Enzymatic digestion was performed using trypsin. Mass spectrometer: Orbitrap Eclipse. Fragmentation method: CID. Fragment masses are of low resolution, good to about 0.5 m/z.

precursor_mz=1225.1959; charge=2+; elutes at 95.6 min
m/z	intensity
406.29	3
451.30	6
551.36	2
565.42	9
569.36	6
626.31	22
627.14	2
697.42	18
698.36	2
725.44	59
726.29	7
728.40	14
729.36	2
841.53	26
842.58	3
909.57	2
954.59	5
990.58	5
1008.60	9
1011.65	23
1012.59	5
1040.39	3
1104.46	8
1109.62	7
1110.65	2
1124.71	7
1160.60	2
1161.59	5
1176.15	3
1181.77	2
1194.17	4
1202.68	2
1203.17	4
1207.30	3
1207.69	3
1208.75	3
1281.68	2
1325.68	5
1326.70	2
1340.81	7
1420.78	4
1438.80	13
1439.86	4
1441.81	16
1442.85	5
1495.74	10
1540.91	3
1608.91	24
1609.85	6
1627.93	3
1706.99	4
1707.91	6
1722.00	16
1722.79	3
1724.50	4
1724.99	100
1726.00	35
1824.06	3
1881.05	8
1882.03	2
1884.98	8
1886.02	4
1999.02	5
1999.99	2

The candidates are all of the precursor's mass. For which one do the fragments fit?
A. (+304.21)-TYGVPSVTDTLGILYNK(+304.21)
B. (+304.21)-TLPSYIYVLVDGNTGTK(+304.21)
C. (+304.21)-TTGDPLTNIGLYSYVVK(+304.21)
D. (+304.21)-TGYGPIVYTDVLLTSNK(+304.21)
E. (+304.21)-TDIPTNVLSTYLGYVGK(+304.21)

A, that is, (+304.21)-TYGVPSVTDTLGILYNK(+304.21). Count of matched b and y ions: 28 for A, 4 for B, 7 for C, 9 for D and 3 for E.

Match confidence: secure
Marked peaks: 406.29 b1 | 451.30 y1 | 551.36 b2-H2O | 565.42 y2 | 569.36 b2 | 626.31 b3 | 627.14 b3 M+1 | 697.42 a4 | 725.44 b4 | 726.29 b4 M+1 | 728.40 y3 | 729.36 y3 M+1 | 841.53 y4 | 842.58 y4 M+1 | 909.57 b6 | 954.59 y5 | 990.58 b7-H2O | 1008.60 b7 | 1011.65 y6 | 1012.59 y6 M+1 | 1109.62 b8 | 1110.65 b8 M+1 | 1124.71 y7 | 1325.68 b10 | 1326.70 b10 M+1 | 1340.81 y9 | 1420.78 b11-H2O | 1438.80 b11 | 1439.86 b11 M+1 | 1441.81 y10 | 1442.85 y10 M+1 | 1495.74 b12 | 1540.91 y11 | 1608.91 b13 | 1627.93 y12 | 1706.99 y13-H2O | 1707.91 y13-NH3 | 1722.00 b14 | 1724.99 y13 | 1726.00 y13 M+1 | 1824.06 y14 | 1881.05 y15 | 1882.03 y15 M+1 | 1884.98 b15 | 1886.02 b15 M+1 | 1999.02 b16 | 1999.99 b16 M+1